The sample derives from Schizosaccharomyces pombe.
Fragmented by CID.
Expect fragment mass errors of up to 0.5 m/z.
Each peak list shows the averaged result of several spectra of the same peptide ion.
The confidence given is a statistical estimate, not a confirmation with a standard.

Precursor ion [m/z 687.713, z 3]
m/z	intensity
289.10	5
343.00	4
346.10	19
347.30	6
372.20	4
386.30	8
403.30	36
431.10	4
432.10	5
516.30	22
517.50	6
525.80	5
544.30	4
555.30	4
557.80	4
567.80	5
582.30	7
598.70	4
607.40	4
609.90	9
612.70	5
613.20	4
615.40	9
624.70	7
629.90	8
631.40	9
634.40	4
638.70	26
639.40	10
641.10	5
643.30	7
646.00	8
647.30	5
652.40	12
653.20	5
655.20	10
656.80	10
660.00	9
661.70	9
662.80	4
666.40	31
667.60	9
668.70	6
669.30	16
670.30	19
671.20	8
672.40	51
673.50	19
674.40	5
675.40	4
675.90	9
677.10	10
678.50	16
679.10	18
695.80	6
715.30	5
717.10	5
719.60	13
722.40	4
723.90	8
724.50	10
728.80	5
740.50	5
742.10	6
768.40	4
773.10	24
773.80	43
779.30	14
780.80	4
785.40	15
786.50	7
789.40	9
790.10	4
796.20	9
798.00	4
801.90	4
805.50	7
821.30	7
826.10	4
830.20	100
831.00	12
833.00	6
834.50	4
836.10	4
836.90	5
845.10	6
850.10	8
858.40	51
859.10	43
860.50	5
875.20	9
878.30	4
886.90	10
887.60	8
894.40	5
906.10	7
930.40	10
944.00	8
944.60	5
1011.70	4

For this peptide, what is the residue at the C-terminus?
Residue: arginine (R).

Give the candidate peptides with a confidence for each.
IRPSVDYFNAILGVIGGNR (confidence 99%)

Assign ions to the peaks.
ion	m/z
y(2)	289.10
y(3)	346.10
y(4)	403.30
y(5)	516.30
y(6)	615.40
b(11)^2	638.70
y(7)	672.40
y(7) M+1	673.50
b(13)^2	723.90
b(14)^2	773.80
y(8)	785.40
y(8) M+1	786.50
b(15)^2	830.20
b(16)^2	858.40
b(17)^2	886.90
b(18)^2	944.00

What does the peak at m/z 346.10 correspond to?
What appears at m/z 346.10 is y(3), namely the last 3 residues (GNR), charge 1+.

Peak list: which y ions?
y2, y3, y4, y5, y6, y7 and y8.

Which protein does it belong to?
Pentatricopeptide repeat-containing protein 6, mitochondrial (ppr6, Q9USP3), residues 162 to 180.